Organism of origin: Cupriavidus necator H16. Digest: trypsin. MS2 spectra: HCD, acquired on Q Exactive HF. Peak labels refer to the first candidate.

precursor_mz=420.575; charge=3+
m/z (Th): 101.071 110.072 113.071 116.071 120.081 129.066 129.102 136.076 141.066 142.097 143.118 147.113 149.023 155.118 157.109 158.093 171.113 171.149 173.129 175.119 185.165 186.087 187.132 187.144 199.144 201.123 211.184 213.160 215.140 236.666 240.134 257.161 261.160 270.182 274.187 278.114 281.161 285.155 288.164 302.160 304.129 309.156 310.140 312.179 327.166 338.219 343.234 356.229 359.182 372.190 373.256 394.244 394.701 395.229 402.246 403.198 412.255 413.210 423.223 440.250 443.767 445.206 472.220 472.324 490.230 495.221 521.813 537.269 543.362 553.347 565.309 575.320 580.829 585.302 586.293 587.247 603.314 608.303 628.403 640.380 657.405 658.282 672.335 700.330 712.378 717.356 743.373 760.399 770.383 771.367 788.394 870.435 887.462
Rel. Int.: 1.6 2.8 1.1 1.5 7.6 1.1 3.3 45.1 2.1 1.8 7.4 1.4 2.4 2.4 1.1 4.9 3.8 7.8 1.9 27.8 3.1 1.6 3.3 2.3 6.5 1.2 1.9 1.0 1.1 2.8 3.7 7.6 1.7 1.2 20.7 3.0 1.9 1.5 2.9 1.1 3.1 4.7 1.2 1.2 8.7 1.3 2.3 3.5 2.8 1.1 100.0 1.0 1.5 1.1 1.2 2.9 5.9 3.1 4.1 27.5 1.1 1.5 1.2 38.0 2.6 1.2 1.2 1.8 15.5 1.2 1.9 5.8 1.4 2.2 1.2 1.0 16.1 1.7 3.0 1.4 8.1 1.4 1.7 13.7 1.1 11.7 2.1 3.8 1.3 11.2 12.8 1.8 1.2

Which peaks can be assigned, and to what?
{"175.119": "y1 +R", "274.187": "y2 +V", "373.256": "y3 +V", "187.132": "y3^2", "472.324": "y4 +V", "236.666": "y4^2", "543.362": "y5 +A", "657.405": "y6 +N", "155.118": "b1 +(+26)-K", "327.166": "b3 +GD", "440.250": "b4 +I", "603.314": "b5 +Y", "302.160": "b5^2", "717.356": "b6 +N", "359.182": "b6^2", "788.394": "b7 +A", "394.701": "b7^2", "887.462": "b8 +V", "157.109": "y1-H2O", "158.093": "y1-NH3", "257.161": "y2-NH3", "356.229": "y3-NH3", "640.380": "y6-NH3", "309.156": "b3-H2O", "310.140": "b3-NH3", "423.223": "b4-NH3", "585.302": "b5-H2O", "586.293": "b5-NH3", "700.330": "b6-NH3", "770.383": "b7-H2O", "771.367": "b7-NH3", "870.435": "b8-NH3", "412.255": "a4", "575.320": "a5", "760.399": "a7", "143.118": "int(AV-CO)", "171.113": "int(AV)", "171.149": "int(VV-CO)", "186.087": "int(NA)", "199.144": "int(VV)", "270.182": "int(AVV)", "278.114": "int(YN)", "285.155": "int(NAV)", "136.076": "imm. Y"}

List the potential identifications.
(+26)-KGDIYNAVVVR (confidence 85%); none of these (confidence 15%)

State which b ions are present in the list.
b1, b3, b4, b5, b6, b7 and b8.

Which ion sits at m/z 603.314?
The peak at m/z 603.314 is the ion b5, which here means the first 5 residues (KGDIY), charge 1+.

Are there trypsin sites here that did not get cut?
Yes, 1; the enzyme did not cut after K1.

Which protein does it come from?
Large ribosomal subunit protein uL14 (rplN, Q0K629), residues 54 to 64.